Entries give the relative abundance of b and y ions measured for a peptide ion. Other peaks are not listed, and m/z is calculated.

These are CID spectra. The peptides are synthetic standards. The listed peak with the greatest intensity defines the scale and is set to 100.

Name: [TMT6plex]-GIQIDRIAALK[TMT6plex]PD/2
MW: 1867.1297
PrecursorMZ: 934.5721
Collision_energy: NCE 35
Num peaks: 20
400.28 1 b2
528.33 2 b3
556.85 6 y8^2
588.36 2 y3
641.42 2 b4
701.44 3 y4
734.94 4 y11^2
756.45 21 b5
772.48 3 y5
791.48 5 y12^2
819.53 100 b11^2
843.51 3 y6
868.05 8 b12^2
912.55 7 b6
956.60 2 y7
1025.63 1 b7
1096.67 3 b8
1112.70 15 y8
1167.70 4 b9
1280.79 10 b10

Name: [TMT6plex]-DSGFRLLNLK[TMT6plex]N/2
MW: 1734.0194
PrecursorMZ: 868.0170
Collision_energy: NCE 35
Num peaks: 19
345.20 10 b1
490.32 4 y2
603.40 4 y3
623.90 1 y8^2
636.32 1 b4
652.41 2 y9^2
695.92 100 y10^2
717.45 5 y4
792.42 10 b5
801.99 41 b10^2
830.53 7 y5
905.50 2 b6
943.61 9 y6
1018.59 5 b7
1099.71 2 y7
1132.63 4 b8
1245.72 5 b9
1246.78 4 y8
1390.84 6 y10

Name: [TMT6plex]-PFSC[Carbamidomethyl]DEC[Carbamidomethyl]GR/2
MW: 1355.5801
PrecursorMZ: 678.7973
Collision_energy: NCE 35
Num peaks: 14
232.14 2 y2
392.17 24 y3
474.29 15 b2
521.21 81 y4
561.32 11 b3
636.24 11 y5
721.35 7 b4
796.27 7 y6
836.38 100 b5
883.30 15 y7
965.42 33 b6
1030.37 6 y8
1125.45 9 b7
1182.48 11 b8

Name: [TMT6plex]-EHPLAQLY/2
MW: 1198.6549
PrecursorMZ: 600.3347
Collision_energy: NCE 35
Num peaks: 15
182.08 1 y1
295.17 3 y2
353.71 4 b4^2
389.23 9 b5^2
423.22 2 y3
453.26 100 b6^2
494.26 3 y4
496.27 20 b2
509.80 77 b7^2
593.32 1 b3
704.40 7 y6
706.41 10 b4
777.45 12 b5
905.50 6 b6
1018.59 1 b7

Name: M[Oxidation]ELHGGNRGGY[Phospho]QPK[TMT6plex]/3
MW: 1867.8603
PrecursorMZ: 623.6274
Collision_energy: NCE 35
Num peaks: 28
277.09 4 b2
292.63 1 b5^2
376.28 6 y1
390.17 10 b3
456.21 5 b8^2
473.33 28 y2
479.73 1 y6^2
484.72 3 b9^2
513.23 6 b10^2
527.23 12 b4
557.78 11 y7^2
584.25 20 b5
601.39 24 y3
614.81 100 y8^2
634.75 3 b11^2
641.27 4 b6
643.32 13 y9^2
671.83 43 y10^2
698.78 12 b12^2
740.36 48 y11^2
755.31 3 b7
796.90 12 y12^2
844.42 1 y4
861.42 1 y13^2
901.44 2 y5
958.46 3 y6
968.44 1 b9
1025.46 1 b10

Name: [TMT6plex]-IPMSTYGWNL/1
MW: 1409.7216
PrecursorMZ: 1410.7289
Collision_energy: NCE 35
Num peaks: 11
571.35 7 b3
652.31 3 y5
658.38 9 b4
753.36 2 y6
759.43 17 b5
840.39 3 y7
922.49 28 b6
979.51 35 b7
1068.48 100 y9
1165.59 57 b8
1279.63 54 b9

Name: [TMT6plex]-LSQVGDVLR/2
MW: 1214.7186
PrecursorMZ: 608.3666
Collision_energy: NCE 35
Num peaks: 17
175.12 4 y1
288.20 2 y2
329.70 2 y6^2
343.25 10 b1
387.27 67 y3
430.29 4 b2
502.30 1 y4
558.34 21 b3
559.32 7 y5
657.41 8 b4
658.39 8 y6
714.43 4 b5
786.45 4 y7
829.46 100 b6
873.48 27 y8
928.53 21 b7
1041.61 17 b8

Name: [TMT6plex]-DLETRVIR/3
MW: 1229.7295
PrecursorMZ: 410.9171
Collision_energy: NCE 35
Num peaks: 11
175.12 3 y1
288.20 1 y2
322.71 100 y5^2
345.20 9 b1
387.27 4 y3
422.74 2 b5^2
443.78 19 y7^2
458.28 4 b2
472.27 2 b6^2
528.82 4 b7^2
587.32 34 b3

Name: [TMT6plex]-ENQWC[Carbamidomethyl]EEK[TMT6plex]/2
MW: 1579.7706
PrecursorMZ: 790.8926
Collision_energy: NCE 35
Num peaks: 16
359.21 49 b1
376.28 80 y1
473.26 43 b2
490.74 23 y5^2
505.32 74 y2
554.77 1 y6^2
601.31 94 b3
611.79 2 y7^2
634.36 40 y3
794.39 21 y4
947.42 34 b5
980.47 100 y5
1076.47 65 b6
1108.53 25 y6
1205.51 77 b7
1222.57 72 y7

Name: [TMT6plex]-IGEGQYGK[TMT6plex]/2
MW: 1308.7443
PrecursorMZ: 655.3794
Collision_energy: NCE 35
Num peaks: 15
343.25 31 b1
376.28 20 y1
391.22 1 y5^2
400.28 10 b2
433.30 33 y2
529.32 92 b3
586.34 12 b4
596.36 37 y3
714.40 28 b5
724.42 10 y4
781.44 91 y5
877.46 19 b6
910.48 14 y6
934.48 11 b7
967.50 100 y7

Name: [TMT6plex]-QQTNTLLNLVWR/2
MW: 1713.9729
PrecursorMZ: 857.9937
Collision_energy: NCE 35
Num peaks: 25
358.23 62 b1
361.20 21 y2
400.74 1 y6^2
457.28 2 y7^2
460.27 20 y3
486.29 48 b2
564.83 1 y9^2
573.35 19 y4
587.34 34 b3
679.38 5 y11^2
687.39 43 y5
701.38 48 b4
800.48 48 y6
802.43 63 b5
913.56 36 y7
915.51 75 b6
1014.61 37 y8
1028.59 54 b7
1128.65 51 y9
1142.64 51 b8
1229.70 76 y10
1255.72 52 b9
1354.79 69 b10
1357.76 100 y11
1540.87 28 b11

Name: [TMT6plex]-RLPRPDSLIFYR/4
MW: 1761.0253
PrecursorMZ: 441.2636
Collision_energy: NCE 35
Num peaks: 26
175.12 2 y1
193.64 2 b1^2
243.13 1 y3^2
298.71 7 b3^2
299.67 1 y4^2
322.20 100 b6^3
338.18 5 y2
351.21 11 b7^3
376.76 1 b4^2
388.91 12 b8^3
425.28 2 b5^2
426.60 14 b9^3
475.62 3 b10^3
482.80 2 b6^2
485.25 22 y3
526.31 3 b7^2
529.98 1 b11^3
582.86 12 b8^2
583.82 8 y9^2
598.33 7 y4
632.35 4 y10^2
639.40 7 b9^2
688.89 2 y11^2
711.42 2 y5
712.93 4 b10^2
798.45 13 y6

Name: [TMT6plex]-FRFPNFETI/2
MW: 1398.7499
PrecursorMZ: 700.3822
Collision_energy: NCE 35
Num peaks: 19
233.15 5 y2
377.24 4 b1
389.23 1 b4^2
446.26 14 b5^2
509.26 1 y4
512.27 5 y8^2
519.79 16 b6^2
533.34 12 b2
584.31 100 b7^2
623.30 2 y5
634.83 72 b8^2
680.41 11 b3
720.36 5 y6
867.42 7 y7
891.50 7 b5
1023.53 6 y8
1038.57 7 b6
1167.61 19 b7
1268.66 2 b8